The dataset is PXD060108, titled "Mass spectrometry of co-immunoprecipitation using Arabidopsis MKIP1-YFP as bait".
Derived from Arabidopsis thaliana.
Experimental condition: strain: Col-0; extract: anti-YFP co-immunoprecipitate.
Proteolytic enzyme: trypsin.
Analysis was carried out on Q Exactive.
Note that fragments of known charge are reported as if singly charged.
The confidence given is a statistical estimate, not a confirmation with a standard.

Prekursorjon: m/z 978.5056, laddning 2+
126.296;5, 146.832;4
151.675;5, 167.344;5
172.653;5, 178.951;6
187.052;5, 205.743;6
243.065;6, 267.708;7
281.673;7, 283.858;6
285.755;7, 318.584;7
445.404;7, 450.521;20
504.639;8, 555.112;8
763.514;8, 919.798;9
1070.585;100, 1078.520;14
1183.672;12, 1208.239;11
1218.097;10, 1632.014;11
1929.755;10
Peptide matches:
1. ASGLNDSQIPEILNEISR 0.60
Observed mass: 1954.997 Da
Fragment matches: y9 at 1070.585, y10 at 1183.672